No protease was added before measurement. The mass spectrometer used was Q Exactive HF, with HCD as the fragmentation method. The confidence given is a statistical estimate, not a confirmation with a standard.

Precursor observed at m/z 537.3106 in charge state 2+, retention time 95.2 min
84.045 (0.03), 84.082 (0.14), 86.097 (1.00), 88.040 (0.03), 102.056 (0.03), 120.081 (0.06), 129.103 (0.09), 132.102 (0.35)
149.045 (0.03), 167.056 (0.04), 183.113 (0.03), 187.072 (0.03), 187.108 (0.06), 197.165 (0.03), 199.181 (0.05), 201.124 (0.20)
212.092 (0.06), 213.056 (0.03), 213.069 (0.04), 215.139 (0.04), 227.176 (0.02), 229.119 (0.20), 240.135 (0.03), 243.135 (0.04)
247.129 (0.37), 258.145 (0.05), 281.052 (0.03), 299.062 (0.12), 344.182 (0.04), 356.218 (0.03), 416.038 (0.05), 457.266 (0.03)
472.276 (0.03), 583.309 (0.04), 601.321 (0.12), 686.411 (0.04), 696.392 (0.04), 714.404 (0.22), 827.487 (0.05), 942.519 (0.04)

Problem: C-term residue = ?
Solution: Leucine or isoleucine, symbol L/I.

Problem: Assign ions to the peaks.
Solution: 84.045 = imm(E-H2O), 84.082 = imm(K-NH3), 86.097 = imm(L/I), 88.040 = imm(D), 102.056 = imm(E), 132.102 = y1, 199.181 = int. II-CO, 215.139 = int. TI, 227.176 = int. II, 229.119 = y2-H2O, 240.135 = b2-H2O, 243.135 = int. IE, 247.129 = y2, 258.145 = b2, 344.182 = int. ETI, 356.218 = int. IEI, 457.266 = int. TIEI, 472.276 = b4, 583.309 = b5-H2O, 601.321 = b5, 686.411 = a6, 696.392 = b6-H2O, 714.404 = b6, 827.487 = b7, 942.519 = b8

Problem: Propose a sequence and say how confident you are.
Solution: {"KETIEIIDL": "99%"}

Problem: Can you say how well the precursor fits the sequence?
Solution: The error is +4.7 ppm, given a calculated m/z of 537.3081.

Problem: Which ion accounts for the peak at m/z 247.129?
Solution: Identity of m/z 247.129: y2 - the last 2 residues (DL), charge 1+.

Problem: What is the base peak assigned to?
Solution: The signal at m/z 86.097 corresponds to imm(L/I), namely the immonium ion of leucine or isoleucine.

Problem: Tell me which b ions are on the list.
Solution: b2, b4, b5, b6, b7 and b8.